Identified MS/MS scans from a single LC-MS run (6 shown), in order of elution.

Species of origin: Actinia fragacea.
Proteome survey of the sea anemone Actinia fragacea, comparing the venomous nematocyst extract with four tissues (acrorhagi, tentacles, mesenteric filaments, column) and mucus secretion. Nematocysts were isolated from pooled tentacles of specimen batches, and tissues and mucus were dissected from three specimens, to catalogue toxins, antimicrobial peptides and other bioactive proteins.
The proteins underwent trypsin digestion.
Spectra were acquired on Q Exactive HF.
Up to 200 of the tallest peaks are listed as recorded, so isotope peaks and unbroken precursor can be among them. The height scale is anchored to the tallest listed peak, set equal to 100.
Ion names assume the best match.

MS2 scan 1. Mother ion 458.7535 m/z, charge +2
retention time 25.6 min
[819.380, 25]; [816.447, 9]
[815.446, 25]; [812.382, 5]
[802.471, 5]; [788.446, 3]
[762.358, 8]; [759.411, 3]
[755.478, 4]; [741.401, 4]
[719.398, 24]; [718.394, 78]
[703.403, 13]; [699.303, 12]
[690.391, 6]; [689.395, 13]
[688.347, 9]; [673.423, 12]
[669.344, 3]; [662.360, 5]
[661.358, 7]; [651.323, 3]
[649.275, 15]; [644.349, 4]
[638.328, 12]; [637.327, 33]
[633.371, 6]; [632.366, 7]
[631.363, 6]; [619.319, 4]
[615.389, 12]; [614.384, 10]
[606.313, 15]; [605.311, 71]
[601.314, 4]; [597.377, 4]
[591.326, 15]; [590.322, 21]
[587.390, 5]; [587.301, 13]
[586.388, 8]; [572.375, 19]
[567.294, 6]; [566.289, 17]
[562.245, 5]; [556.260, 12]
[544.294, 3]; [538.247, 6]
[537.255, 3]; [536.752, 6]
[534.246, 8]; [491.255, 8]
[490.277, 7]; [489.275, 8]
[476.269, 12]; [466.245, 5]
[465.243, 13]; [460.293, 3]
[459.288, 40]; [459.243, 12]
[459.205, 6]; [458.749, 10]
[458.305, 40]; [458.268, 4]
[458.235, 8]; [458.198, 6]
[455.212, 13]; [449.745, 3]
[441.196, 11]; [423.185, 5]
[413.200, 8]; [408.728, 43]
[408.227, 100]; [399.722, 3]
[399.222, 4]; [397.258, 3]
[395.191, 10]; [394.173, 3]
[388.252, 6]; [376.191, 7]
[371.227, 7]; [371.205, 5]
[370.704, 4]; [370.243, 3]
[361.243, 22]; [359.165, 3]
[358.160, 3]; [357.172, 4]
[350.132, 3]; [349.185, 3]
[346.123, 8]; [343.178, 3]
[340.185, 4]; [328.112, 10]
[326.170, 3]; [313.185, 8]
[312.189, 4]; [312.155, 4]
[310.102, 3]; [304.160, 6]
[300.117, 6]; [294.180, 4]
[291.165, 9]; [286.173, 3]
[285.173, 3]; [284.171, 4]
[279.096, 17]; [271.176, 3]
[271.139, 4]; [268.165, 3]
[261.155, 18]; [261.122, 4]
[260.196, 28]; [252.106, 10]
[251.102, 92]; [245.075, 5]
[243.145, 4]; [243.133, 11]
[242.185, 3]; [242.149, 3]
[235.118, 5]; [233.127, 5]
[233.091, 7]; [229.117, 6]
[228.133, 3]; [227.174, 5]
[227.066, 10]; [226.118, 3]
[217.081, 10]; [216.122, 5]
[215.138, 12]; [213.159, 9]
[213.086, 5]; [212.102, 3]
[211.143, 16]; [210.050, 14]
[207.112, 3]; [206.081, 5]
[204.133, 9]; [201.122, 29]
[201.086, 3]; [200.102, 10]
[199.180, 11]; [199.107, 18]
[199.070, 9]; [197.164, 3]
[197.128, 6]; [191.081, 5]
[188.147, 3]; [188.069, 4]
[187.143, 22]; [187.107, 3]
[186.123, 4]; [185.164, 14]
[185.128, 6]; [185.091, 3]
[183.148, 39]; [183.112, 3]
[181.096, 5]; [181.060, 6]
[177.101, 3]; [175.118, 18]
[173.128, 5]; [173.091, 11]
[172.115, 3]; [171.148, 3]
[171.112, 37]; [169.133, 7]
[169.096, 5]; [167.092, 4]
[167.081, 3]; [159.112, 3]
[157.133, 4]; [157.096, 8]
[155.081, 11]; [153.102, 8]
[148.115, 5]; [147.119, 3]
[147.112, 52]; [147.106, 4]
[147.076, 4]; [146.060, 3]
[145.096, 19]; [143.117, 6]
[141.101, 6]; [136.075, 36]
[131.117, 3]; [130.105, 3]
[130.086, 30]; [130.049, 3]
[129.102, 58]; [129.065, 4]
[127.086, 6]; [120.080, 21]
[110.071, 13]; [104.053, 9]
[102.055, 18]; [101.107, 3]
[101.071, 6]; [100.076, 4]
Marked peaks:
y7²⁺: 408.23
y6: 718.39
y5: 605.31
y1-H2O: 129.10
y1: 147.11
y7²⁺ iso1: 408.73
a2: 171.11
y1-NH3: 130.09
y2: 260.20
y7: 815.45
y6 iso1: 719.40
y3: 361.24
b2: 199.11
imm E: 102.06
y5 iso1: 606.31
int PIED: 455.21
y5-H2O: 587.30
y4: 476.27
b5: 556.26
int EDT-H2O: 328.11
p²⁺: 458.75
y7 iso1: 816.45
int EDT: 346.12
int IEDT: 459.21
b5-H2O: 538.25
b2-H2O: 181.10
y1 iso1: 148.12
b3: 312.19
int PIE: 340.19
y7-H2O²⁺: 399.22
b3-H2O: 294.18
p-H2O²⁺: 449.75
y2-H2O: 242.19
y1-H2O iso1: 130.11
int IED: 358.16
imm K: 101.11
int PIEDTL: 669.34
y7-H2O²⁺ iso1: 399.72
a2 iso1: 172.12
Putative peptide: TPIEDTLK, almost certain

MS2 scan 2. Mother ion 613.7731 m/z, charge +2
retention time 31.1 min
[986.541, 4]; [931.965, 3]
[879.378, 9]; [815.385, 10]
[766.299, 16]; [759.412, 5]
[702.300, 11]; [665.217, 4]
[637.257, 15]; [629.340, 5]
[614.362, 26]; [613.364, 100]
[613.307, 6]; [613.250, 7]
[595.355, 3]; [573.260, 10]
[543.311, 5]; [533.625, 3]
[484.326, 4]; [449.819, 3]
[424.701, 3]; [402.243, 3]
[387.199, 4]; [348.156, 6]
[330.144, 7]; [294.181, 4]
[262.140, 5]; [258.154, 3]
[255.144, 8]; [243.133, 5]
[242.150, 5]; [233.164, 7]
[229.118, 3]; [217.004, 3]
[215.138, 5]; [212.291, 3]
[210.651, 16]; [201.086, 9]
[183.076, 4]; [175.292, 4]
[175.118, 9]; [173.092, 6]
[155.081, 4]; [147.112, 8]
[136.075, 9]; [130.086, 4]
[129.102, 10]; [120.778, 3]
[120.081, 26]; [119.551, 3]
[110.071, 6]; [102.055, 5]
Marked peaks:
imm F: 120.08
y6: 766.30
y5: 637.26
y6-CH4SO: 702.30
y7-CH4SO: 815.39
y5-CH4SO: 573.26
b2: 201.09
y1: 175.12
y7: 879.38
b3-H2O: 330.14
b3: 348.16
a2: 173.09
a1: 102.06
b2-H2O: 183.08
y3-CH4SO: 387.20
y2-CH4SO: 258.15
Putative peptide: EAFLEADEM[Oxidation]R, almost certain

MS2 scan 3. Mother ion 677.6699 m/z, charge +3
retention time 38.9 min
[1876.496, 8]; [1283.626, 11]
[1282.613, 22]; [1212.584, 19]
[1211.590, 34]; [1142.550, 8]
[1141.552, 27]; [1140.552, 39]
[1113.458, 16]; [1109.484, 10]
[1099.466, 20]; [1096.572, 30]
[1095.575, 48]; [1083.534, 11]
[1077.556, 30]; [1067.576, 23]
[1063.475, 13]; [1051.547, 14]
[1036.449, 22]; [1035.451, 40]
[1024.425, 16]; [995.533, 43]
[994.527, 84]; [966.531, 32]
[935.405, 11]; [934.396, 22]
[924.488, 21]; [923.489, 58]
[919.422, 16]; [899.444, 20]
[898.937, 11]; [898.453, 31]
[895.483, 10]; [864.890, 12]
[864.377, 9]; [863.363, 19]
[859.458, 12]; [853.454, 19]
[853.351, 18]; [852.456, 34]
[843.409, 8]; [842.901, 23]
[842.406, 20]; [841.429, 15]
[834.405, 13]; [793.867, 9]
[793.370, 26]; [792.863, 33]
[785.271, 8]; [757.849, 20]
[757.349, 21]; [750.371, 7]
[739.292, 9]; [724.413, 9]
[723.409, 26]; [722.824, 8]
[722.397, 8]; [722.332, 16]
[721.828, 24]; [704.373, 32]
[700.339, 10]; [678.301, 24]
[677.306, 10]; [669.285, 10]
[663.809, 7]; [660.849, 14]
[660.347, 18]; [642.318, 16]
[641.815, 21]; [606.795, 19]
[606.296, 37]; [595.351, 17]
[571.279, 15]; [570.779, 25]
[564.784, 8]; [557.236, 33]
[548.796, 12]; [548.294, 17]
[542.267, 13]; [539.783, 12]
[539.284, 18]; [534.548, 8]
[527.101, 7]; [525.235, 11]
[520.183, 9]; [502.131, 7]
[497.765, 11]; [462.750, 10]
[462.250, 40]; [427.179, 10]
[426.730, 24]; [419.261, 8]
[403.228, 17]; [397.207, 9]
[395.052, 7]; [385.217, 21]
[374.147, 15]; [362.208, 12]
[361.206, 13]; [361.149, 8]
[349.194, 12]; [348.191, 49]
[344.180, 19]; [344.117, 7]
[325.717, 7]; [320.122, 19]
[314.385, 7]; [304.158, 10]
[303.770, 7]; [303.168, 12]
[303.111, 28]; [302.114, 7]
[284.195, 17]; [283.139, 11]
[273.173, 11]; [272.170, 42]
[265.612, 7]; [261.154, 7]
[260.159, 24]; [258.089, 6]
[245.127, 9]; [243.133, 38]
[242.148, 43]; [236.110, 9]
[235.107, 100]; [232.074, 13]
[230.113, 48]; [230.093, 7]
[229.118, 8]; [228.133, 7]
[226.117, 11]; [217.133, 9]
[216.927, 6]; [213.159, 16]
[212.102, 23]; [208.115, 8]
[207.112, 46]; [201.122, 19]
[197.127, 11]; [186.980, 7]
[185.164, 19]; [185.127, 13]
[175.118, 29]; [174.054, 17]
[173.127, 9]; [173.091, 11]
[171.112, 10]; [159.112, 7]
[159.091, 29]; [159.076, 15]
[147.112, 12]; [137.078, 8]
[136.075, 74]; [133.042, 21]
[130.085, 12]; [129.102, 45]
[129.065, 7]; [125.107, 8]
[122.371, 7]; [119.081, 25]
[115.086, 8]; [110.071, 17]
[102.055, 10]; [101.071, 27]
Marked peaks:
b2: 235.11
imm Y: 136.08
b3: 348.19
a2: 207.11
int VAA: 242.15
y11: 1140.55
y12²⁺: 606.30
y12: 1211.59
y16²⁺: 792.86
y6: 704.37
y8: 898.45
y1: 175.12
int AAC[Carbamidomethyl]: 303.11
imm Q: 101.07
y11 iso1: 1141.55
y16²⁺ iso1: 793.37
y11²⁺: 570.78
y14²⁺: 721.83
y17²⁺ iso1: 842.90
y13: 1282.61
y15²⁺: 757.35
imm C(cam): 133.04
y3-H2O: 385.22
y13²⁺: 641.82
y15²⁺ iso1: 757.85
y17²⁺: 842.41
y18²⁺ iso1: 899.44
y6-NH3²⁺: 344.18
y12 iso1: 1212.58
y12²⁺ iso1: 606.80
int ALV: 284.20
imm H: 110.07
y3: 403.23
y14²⁺ iso1: 722.33
y13²⁺ iso1: 642.32
y7: 841.43
y11²⁺ iso1: 571.28
int AAC[Carbamidomethyl]A: 374.15
y10²⁺: 542.27
b3 iso1: 349.19
y10: 1083.53
y13 iso1: 1283.63
y18²⁺: 898.94
imm E: 102.06
y2: 304.16
b2 iso1: 236.11
y16²⁺ iso2: 793.87
y11 iso2: 1142.55
imm Y iso1: 137.08
y17²⁺ iso2: 843.41
a2 iso1: 208.12
Putative peptide: YALVAAC[Carbamidomethyl]AAGGQGHGMIVER, almost certain

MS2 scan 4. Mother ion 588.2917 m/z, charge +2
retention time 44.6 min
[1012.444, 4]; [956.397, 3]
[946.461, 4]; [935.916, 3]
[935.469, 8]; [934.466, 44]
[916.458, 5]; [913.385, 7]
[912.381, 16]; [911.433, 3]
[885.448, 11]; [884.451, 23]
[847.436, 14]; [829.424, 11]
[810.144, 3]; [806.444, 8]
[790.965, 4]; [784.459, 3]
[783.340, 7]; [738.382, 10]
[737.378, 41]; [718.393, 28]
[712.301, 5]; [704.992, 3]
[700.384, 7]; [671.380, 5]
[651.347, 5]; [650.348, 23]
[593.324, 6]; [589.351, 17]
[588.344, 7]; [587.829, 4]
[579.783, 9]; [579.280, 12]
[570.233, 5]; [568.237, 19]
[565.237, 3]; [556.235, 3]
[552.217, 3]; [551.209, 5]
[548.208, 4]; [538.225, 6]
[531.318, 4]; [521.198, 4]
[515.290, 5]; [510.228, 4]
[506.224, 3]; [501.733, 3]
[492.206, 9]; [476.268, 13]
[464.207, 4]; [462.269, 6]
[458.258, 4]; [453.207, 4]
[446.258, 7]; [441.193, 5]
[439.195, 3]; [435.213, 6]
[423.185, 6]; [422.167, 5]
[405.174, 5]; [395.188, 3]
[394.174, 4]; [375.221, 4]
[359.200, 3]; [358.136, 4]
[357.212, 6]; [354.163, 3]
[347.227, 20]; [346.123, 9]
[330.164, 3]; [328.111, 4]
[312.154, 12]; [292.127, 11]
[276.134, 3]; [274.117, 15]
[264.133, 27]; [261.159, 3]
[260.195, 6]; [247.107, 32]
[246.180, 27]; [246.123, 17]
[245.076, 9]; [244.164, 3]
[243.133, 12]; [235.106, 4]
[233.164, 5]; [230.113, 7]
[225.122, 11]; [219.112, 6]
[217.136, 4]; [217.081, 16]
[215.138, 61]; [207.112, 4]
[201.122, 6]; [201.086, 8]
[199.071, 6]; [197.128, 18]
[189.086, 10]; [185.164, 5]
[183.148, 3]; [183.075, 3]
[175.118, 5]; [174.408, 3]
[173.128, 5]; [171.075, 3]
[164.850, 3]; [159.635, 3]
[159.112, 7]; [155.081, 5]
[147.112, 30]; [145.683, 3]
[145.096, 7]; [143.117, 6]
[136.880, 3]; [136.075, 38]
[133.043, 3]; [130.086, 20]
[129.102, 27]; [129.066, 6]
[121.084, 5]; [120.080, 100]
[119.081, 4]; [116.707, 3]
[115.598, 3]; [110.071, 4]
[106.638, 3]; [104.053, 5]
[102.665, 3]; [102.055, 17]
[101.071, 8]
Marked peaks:
imm F: 120.08
y7: 737.38
imm Y: 136.08
y1: 147.11
a2: 264.13
y1-H2O: 129.10
y2: 246.18
y8: 884.45
y6: 650.35
y1-NH3: 130.09
imm E: 102.06
b8-H2O: 912.38
b2-H2O: 274.12
p-H2O²⁺: 579.28
b2: 292.13
y8 iso1: 885.45
y7 iso1: 738.38
p-H2O²⁺ iso1: 579.78
a1: 101.07
b8-H2O iso1: 913.39
y4: 446.26
b7-H2O: 783.34
y3-H2O: 357.21
y5: 593.32
imm F iso1: 121.08
b3-NH3: 422.17
b6-H2O: 712.30
y6 iso1: 651.35
int GFAE: 405.17
y3: 375.22
b9-NH3: 1012.44
b5-H2O: 565.24
int GFA: 276.13
b3: 439.20
Putative peptide: QYFSGFAEVK, almost certain

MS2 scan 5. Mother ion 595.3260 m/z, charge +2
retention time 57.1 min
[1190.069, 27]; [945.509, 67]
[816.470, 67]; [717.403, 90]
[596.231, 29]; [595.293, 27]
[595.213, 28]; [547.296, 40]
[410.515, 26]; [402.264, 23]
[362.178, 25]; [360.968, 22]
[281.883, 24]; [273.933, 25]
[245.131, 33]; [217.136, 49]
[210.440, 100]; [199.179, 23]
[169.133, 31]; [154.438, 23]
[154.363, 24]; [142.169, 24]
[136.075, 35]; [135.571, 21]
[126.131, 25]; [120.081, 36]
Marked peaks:
y6: 717.40
y7: 816.47
y8: 945.51
a2: 217.14
y4: 547.30
b2: 245.13
Putative peptide: LMEVGILQMR, highly likely

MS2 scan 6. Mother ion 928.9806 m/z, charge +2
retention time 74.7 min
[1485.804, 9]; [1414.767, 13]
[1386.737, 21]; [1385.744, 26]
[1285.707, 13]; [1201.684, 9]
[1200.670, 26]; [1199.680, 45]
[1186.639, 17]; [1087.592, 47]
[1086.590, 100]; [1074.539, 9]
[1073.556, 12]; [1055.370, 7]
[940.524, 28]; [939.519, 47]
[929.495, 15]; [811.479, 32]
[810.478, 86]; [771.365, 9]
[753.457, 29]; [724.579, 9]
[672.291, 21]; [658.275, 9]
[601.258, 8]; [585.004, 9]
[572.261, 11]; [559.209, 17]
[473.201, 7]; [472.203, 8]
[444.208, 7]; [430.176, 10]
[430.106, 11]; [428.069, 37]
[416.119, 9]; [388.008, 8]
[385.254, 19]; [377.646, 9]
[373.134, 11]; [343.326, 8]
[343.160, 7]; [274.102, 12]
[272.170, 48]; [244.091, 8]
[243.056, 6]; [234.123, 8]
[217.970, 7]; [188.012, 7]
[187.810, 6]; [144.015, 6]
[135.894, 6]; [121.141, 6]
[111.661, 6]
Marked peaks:
y10: 1086.59
y8: 810.48
y2: 272.17
y10 iso1: 1087.59
y9: 939.52
y11: 1199.68
y8 iso1: 811.48
y7: 753.46
y9 iso1: 940.52
y12: 1385.74
y12 iso1: 1386.74
y3: 385.25
int AGDE: 373.13
b7: 771.37
b6: 658.28
b5: 472.20
int AGD: 244.09
a5: 444.21
b4: 343.16
Putative peptide: VAGDEWLFEGPGTLIPR, almost certain